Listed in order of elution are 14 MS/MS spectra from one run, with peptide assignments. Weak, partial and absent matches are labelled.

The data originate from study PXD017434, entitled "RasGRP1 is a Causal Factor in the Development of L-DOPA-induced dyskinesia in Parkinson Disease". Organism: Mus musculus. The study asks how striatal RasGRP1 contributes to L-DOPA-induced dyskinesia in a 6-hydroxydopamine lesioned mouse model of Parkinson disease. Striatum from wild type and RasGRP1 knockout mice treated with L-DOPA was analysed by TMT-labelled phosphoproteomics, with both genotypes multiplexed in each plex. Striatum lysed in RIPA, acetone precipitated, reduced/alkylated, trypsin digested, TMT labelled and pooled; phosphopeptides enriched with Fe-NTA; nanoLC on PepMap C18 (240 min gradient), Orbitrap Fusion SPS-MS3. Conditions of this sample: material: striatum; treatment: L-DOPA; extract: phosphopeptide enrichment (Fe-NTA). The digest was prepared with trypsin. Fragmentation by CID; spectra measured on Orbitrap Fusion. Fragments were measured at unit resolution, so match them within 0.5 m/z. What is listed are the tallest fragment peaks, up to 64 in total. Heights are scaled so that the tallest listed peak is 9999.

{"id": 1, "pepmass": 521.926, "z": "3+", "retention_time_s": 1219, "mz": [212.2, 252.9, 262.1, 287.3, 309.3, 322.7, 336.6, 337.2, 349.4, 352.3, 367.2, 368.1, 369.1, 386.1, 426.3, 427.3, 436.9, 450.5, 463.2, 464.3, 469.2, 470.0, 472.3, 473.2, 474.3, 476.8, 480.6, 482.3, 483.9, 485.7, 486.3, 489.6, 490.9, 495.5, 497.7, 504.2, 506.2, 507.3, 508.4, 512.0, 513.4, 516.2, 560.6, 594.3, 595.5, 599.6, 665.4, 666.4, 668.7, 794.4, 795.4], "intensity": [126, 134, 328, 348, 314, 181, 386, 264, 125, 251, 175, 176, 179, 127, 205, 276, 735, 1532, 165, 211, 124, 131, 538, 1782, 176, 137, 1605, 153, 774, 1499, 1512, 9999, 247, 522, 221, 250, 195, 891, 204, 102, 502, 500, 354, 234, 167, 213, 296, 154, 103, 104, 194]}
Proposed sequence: (tmt)-HHS(ph)VEAAPGPPR
Match probability: 0.99
Protein's organism: Mus musculus
Assigned peaks:
  262.1 y5²⁺
  287.3 b3-H3PO4²⁺
  352.3 y3-NH3
  426.3 y4
  436.9 b6-H3PO4²⁺
  450.5 b5²⁺
  472.3 b7-H3PO4²⁺
  485.7 b6²⁺
  489.6 prec-H3PO4³⁺
  504.2 b2
  594.3 y6
  665.4 y7
  666.4 y7 iso1

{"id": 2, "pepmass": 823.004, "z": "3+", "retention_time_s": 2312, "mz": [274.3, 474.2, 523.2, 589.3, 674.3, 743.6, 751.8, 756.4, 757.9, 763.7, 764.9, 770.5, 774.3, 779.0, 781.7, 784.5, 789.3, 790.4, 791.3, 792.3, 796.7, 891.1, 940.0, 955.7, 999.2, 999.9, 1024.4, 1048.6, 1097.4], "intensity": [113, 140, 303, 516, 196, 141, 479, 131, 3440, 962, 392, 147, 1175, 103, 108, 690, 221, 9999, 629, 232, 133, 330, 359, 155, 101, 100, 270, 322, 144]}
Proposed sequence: (tmt)-EDDAES(ph)GGRRS(ph)EAEEGEVR
Match probability: 0.90
Protein's organism: Mus musculus
Assigned peaks:
  474.2 b2
  790.4 prec-H3PO4³⁺
  1048.6 b17-H3PO4²⁺

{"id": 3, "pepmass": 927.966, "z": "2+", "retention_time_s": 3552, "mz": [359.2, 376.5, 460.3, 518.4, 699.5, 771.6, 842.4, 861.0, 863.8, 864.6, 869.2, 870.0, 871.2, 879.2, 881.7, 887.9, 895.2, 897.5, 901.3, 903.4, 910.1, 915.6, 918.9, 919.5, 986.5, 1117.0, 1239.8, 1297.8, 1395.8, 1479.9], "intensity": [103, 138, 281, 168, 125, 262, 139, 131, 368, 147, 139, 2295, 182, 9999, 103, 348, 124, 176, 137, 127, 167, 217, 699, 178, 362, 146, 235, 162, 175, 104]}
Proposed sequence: (tmt)-ETPAASEAPSS(ph)AAK(tmt)
Match probability: 0.65
Other contenders: (tmt)-ETPAASEAPS(ph)SAAK(tmt), probability 0.30
These differ only in where the modification sits.
Protein's organism: Mus musculus
Assigned peaks under the best match:
  460.3 b2
  518.4 y3
  771.6 y6-H3PO4
  842.4 y7-H3PO4
  879.2 prec-H3PO4²⁺
  915.6 b7
  918.9 prec-H2O²⁺
  986.5 b8
  1239.8 b11-H3PO4
  1297.8 y12-H3PO4

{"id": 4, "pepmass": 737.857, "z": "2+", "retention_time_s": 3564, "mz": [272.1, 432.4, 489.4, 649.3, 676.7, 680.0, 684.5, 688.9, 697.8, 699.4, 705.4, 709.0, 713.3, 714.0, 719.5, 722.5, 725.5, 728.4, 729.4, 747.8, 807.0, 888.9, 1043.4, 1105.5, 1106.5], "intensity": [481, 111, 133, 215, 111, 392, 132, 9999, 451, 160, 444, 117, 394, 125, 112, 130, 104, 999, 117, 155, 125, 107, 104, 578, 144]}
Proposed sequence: (tmt)-MAGPAAPPGGS(ph)PR
Match probability: 0.90
Protein's organism: Mus musculus
Assigned peaks:
  272.1 y2
  649.3 y7-H3PO4
  688.9 prec-H3PO4²⁺
  728.4 b6
  1105.5 b11-H3PO4
  1106.5 b11-H3PO4 iso1

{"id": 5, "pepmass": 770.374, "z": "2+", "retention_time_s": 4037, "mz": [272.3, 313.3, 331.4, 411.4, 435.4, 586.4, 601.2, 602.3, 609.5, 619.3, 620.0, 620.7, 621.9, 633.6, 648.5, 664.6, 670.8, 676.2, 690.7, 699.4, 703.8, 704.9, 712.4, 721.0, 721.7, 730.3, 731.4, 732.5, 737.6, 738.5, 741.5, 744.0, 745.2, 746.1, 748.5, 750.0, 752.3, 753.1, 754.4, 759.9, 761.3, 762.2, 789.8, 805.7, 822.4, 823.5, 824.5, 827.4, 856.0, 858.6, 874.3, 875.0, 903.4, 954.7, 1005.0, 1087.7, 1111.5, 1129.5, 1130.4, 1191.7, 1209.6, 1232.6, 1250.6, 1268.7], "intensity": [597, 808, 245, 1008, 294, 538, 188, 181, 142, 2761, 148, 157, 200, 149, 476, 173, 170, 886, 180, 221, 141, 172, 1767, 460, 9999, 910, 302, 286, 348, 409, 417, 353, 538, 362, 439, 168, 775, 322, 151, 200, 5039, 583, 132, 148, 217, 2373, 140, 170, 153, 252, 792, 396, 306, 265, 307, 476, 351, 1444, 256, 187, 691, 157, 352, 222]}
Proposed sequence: (tmt)-TPGTPGT(ph)PSYPR
Match probability: 0.40
Other contenders: (tmt)-T(ph)PGTPGTPSYPR, probability 0.35; (tmt)-TPGT(ph)PGTPSYPR, probability 0.15
These differ only in where the modification sits.
Protein's organism: Mus musculus
Assigned peaks under the best match:
  272.3 y2
  331.4 b1
  435.4 y3
  586.4 b4
  619.3 y5
  712.4 a6
  721.7 prec-H3PO4²⁺
  761.3 prec-H2O²⁺
  823.5 b7-H3PO4
  824.5 b7-H3PO4 iso1
  903.4 b7-H2O
  1087.7 b9-H2O
  1111.5 y11-H3PO4
  1209.6 y11
  1250.6 b10-H2O
  1268.7 b10

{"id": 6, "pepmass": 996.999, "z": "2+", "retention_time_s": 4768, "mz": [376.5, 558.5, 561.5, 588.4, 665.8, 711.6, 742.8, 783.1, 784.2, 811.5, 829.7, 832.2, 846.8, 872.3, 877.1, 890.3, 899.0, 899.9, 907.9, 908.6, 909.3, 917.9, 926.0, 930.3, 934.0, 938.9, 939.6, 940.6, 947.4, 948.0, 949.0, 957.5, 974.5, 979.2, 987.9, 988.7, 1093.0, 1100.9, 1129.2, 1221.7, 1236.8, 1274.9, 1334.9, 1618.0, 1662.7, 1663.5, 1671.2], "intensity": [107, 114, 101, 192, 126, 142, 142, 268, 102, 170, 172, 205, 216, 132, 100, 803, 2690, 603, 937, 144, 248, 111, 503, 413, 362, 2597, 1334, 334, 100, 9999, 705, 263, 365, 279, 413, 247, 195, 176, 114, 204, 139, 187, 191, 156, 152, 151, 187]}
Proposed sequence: (tmt)-T(ph)PLSNSRS(ph)SLNAK(tmt)
Match probability: 0.25
Other contenders: (tmt)-T(ph)PLSNSRSS(ph)LNAK(tmt), probability 0.20; (tmt)-TPLSNS(ph)RS(ph)SLNAK(tmt), probability 0.15; (tmt)-TPLSNS(ph)RSS(ph)LNAK(tmt), probability 0.10
These differ only in where the modification sits.
Assigned peaks under the best match:
  783.1 y12-H2O²⁺
  811.5 b6-H3PO4
  909.3 b6
  948.0 prec-H3PO4²⁺
  987.9 prec-H2O²⁺
  1221.7 b9-H3PO4

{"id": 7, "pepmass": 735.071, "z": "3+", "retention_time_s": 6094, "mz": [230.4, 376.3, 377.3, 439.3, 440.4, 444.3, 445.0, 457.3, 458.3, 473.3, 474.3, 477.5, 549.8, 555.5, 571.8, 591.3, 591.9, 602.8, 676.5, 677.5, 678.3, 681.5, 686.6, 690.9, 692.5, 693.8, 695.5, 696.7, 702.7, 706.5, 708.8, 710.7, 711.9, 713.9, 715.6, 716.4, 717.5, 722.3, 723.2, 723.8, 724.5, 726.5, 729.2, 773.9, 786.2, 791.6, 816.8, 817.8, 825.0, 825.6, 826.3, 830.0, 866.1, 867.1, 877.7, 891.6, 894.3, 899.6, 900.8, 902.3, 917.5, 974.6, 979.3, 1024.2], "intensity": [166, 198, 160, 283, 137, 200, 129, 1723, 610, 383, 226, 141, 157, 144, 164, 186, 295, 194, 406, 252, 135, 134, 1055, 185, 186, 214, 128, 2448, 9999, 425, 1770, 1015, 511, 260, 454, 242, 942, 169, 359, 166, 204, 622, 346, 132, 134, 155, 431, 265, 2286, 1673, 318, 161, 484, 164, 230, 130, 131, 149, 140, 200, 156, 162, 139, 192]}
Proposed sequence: (tmt)-ASS(ph)PSLFSTEGK(tmt)PK(tmt)
Match probability: 0.75
Other contenders: (tmt)-AS(ph)SPSLFSTEGK(tmt)PK(tmt), probability 0.10
These differ only in where the modification sits.
Protein's organism: Mus musculus
Assigned peaks under the best match:
  444.3 y4²⁺
  457.3 b3-H3PO4
  458.3 b3-H3PO4 iso1
  473.3 y2
  676.5 y8²⁺
  702.7 prec-H3PO4³⁺
  729.2 prec-H2O³⁺
  825.0 y11²⁺

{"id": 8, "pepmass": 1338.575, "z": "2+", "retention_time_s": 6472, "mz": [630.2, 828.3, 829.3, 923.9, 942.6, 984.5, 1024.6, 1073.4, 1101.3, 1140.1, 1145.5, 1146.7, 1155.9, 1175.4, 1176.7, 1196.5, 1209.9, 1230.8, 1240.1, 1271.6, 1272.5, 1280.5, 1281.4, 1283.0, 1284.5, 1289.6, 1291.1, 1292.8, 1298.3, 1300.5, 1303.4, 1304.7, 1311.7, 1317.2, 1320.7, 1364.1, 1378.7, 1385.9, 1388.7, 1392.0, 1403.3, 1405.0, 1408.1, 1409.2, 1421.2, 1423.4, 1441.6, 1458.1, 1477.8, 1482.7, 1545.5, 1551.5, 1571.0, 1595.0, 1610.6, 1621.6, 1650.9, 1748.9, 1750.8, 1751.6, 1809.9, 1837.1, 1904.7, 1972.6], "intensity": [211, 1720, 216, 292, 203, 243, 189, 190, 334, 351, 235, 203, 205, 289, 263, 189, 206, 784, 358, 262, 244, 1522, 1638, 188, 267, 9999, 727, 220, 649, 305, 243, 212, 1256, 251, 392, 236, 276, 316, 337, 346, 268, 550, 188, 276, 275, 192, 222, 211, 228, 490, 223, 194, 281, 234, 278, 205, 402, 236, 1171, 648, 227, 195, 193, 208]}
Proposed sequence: (tmt)-AEAENNSGVESSGYGS(ph)PGPTWDR
Match probability: 0.85
Assigned peaks:
  828.3 y7
  829.3 y7 iso1
  984.5 b8-H2O
  1230.8 b10
  1289.6 prec-H3PO4²⁺
  1477.8 y14-H3PO4
  1750.8 b16-H3PO4

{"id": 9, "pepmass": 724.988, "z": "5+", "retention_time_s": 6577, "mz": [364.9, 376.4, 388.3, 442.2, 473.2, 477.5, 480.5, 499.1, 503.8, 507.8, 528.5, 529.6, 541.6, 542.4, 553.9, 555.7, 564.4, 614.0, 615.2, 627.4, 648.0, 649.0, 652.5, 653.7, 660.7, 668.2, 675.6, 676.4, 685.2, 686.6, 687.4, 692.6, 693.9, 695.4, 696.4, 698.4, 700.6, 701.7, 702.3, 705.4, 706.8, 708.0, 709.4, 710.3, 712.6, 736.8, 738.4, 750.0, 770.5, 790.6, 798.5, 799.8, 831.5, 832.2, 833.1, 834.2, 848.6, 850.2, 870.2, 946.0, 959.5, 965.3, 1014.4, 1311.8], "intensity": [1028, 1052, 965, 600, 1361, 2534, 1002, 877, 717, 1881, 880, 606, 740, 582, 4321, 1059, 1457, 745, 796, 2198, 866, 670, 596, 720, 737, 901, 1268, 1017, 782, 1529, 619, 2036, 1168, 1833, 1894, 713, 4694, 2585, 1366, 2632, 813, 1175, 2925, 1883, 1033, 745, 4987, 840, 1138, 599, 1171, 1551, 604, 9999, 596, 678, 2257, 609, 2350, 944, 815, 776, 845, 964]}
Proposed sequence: (tmt)-AAVGVTGNDITT(ph)PPNK(tmt)EPPPS(ph)PEK(tmt)K(tmt)
Match probability: 0.80
Other contenders: (tmt)-AAVGVTGNDIT(ph)TPPNK(tmt)EPPPS(ph)PEK(tmt)K(tmt), probability 0.20
These differ only in where the modification sits.
Protein's organism: Mus musculus
Assigned peaks under the best match:
  376.4 y1
  480.5 y4²⁺
  528.5 b4
  627.4 b5
  696.4 b12-H2O²⁺
  709.4 y8²⁺
  738.4 y13³⁺
  832.2 y15³⁺
  870.2 y16³⁺
  959.5 y4 or y19-H2O³⁺
  965.3 y19³⁺
  1014.4 b9
  1311.8 b12-H3PO4

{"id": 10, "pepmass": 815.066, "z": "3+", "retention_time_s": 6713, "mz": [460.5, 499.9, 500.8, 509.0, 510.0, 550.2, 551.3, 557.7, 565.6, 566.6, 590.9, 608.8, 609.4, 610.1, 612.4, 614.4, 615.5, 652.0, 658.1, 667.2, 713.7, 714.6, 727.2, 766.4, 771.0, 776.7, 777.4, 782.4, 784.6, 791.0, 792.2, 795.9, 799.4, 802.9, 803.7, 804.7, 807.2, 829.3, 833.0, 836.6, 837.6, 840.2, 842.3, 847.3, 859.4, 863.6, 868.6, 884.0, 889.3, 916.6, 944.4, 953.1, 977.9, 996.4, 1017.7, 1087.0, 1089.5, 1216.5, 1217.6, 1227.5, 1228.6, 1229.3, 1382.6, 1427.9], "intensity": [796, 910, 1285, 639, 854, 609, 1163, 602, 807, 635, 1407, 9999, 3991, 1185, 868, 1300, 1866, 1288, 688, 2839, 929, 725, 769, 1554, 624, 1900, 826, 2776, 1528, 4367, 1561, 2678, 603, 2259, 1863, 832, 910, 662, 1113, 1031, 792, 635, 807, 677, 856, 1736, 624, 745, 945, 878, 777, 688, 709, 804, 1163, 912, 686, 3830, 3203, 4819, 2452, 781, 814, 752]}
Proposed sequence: (tmt)-ST(ph)GGPPGPGPLPGPQGLSSSSGSR
Match probability: 0.50
Other contenders: (tmt)-S(ph)TGGPPGPGPLPGPQGLSSSSGSR, probability 0.35
These differ only in where the modification sits.
Protein's organism: Mus musculus
Assigned peaks under the best match:
  551.3 y12-H2O²⁺
  608.8 y13²⁺
  612.4 b4
  667.2 y7
  713.7 y15²⁺
  791.0 y17²⁺
  840.2 b17-H3PO4²⁺
  889.3 b17²⁺
  916.6 y20²⁺
  1216.5 y13
  1217.6 y13 iso1
  1227.5 b11
  1228.6 b11 iso1

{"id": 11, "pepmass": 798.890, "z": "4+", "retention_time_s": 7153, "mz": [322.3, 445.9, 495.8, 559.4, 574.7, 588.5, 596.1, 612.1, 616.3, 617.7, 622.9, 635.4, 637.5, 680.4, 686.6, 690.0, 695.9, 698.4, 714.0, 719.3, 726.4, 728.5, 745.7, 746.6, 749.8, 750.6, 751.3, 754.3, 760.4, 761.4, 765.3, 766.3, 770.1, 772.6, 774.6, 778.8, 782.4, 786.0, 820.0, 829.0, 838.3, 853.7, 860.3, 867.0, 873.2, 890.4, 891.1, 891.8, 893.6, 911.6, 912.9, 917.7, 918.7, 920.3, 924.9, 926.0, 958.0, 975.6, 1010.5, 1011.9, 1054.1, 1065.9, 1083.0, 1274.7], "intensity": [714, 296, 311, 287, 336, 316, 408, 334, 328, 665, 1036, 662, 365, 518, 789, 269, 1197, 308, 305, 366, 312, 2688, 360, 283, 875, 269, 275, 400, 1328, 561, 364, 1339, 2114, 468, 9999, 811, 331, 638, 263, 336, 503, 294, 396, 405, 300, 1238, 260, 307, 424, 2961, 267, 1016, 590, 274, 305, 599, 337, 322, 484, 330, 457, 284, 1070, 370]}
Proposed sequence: (tmt)-K(tmt)NVTESSS(ph)FSGGDNPHVLYSPEFR
Match probability: 0.40
Other contenders: (tmt)-K(tmt)NVTESS(ph)SFSGGDNPHVLYSPEFR, probability 0.30; (tmt)-K(tmt)NVTESSSFS(ph)GGDNPHVLYSPEFR, probability 0.15; (tmt)-K(tmt)NVTES(ph)SSFSGGDNPHVLYSPEFR, probability 0.10
These differ only in where the modification sits.
Protein's organism: Mus musculus
Assigned peaks under the best match:
  322.3 y2
  622.9 y10²⁺
  635.4 y5
  637.5 b8-H3PO4²⁺
  695.9 b16-H3PO4³⁺
  728.5 y12-H2O²⁺ or b16³⁺
  766.3 y13²⁺
  772.6 a3
  774.6 prec-H3PO4⁴⁺
  893.6 y7-H2O
  911.6 y7 or y16²⁺
  1010.5 y8
  1083.0 b16-H2O²⁺

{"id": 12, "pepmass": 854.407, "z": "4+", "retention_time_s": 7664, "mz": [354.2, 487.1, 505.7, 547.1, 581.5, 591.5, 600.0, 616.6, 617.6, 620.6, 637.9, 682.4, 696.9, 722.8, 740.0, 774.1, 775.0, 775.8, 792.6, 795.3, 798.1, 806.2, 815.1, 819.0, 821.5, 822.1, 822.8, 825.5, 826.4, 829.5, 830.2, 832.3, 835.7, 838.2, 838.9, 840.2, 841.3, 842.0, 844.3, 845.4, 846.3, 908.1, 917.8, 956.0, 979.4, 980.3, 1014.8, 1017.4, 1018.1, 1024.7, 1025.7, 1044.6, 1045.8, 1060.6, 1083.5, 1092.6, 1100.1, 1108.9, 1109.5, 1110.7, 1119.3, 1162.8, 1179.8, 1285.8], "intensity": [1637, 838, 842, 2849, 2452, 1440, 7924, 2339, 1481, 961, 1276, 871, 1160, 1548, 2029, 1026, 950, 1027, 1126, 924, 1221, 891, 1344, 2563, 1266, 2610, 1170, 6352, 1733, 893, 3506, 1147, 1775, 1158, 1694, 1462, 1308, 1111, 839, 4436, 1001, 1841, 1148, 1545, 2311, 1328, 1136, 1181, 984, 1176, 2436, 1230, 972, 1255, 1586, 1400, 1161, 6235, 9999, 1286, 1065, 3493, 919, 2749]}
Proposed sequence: (tmt)-FTIDSDAISASS(ph)PEK(tmt)EPQQPAGGGDTDR
Match probability: 0.55
Other contenders: (tmt)-FTIDSDAIS(ph)ASSPEK(tmt)EPQQPAGGGDTDR, probability 0.20; (tmt)-FTIDSDAISAS(ph)SPEK(tmt)EPQQPAGGGDTDR, probability 0.15
These differ only in where the modification sits.
Protein's organism: Mus musculus
Assigned peaks under the best match:
  600.0 y12²⁺
  830.2 prec-H3PO4⁴⁺
  845.4 y9
  846.3 y9 iso1
  956.0 y16²⁺
  979.4 b7
  980.3 b7 iso1
  1044.6 b15²⁺
  1083.5 y11-H2O or y18²⁺
  1092.6 b8
  1109.5 b16²⁺
  1285.8 b19²⁺

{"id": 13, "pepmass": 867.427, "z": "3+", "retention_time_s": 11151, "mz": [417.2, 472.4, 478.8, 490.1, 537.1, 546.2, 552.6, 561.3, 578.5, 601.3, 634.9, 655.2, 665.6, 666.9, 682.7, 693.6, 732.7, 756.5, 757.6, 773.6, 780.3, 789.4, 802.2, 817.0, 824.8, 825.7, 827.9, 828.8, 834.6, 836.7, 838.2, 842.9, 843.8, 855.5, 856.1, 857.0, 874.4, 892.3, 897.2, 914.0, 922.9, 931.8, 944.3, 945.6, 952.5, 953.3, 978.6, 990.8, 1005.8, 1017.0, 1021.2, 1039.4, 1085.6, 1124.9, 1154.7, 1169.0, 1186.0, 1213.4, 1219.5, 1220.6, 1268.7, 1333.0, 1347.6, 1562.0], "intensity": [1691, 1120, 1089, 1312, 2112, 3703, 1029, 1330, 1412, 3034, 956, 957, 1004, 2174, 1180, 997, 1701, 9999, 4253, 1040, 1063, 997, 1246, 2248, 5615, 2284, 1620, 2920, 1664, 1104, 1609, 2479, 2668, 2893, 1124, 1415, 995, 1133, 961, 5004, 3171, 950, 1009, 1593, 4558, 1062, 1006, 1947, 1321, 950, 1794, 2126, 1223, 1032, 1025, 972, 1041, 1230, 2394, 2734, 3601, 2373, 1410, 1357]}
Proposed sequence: (tmt)-TS(ph)YQSLTELNDSPVPLELER
Match probability: 0.40
Other contenders: (tmt)-T(ph)SYQSLTELNDSPVPLELER, probability 0.20; (tmt)-TSYQS(ph)LTELNDSPVPLELER, probability 0.20; (tmt)-TSYQSLT(ph)ELNDSPVPLELER, probability 0.15
These differ only in where the modification sits.
Protein's organism: Mus musculus
Assigned peaks under the best match:
  417.2 y3
  546.2 y4
  634.9 y11²⁺
  756.5 y6
  757.6 y6 iso1
  789.4 b4
  824.8 b12²⁺
  855.5 y7
  914.0 b14-H2O²⁺
  922.9 b14²⁺
  952.5 y8
  953.3 y8 iso1
  1154.7 y10
  1219.5 b8
  1268.7 y11

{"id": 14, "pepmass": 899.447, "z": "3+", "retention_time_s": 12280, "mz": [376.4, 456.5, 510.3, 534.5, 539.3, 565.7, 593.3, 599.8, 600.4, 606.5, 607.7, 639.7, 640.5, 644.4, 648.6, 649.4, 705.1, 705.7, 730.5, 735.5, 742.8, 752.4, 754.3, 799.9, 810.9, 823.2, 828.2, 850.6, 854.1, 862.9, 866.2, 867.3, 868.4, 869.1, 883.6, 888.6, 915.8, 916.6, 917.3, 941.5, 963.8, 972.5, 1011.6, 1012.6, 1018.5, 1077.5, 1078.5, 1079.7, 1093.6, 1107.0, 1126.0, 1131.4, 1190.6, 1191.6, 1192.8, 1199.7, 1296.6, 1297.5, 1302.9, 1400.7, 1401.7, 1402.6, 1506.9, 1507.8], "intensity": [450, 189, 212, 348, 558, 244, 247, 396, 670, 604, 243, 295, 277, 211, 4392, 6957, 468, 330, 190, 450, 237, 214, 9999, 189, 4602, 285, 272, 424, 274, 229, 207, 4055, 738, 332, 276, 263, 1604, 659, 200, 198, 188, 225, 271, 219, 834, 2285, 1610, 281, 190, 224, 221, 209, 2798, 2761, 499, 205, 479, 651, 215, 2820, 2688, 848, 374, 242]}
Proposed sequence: (tmt)-MES(ph)PIPILPLPT(ph)PDAETEK(tmt)
Match probability: 0.95
Assigned peaks:
  376.4 y1
  599.8 y9-H3PO4²⁺
  606.5 y3
  607.7 y3 iso1
  644.4 b9²⁺
  648.6 y9²⁺
  705.1 y11-H3PO4²⁺
  735.5 y4
  754.3 b4
  810.9 y12²⁺
  888.6 b13²⁺
  915.8 y14²⁺
  1018.5 y7
  1077.5 b7
  1078.5 b7 iso1
  1190.6 b8
  1199.7 y8
  1296.6 y9
  1302.9 b10-H3PO4
  1400.7 b10
  1401.7 b10 iso1
  1506.9 y11
  1507.8 y11 iso1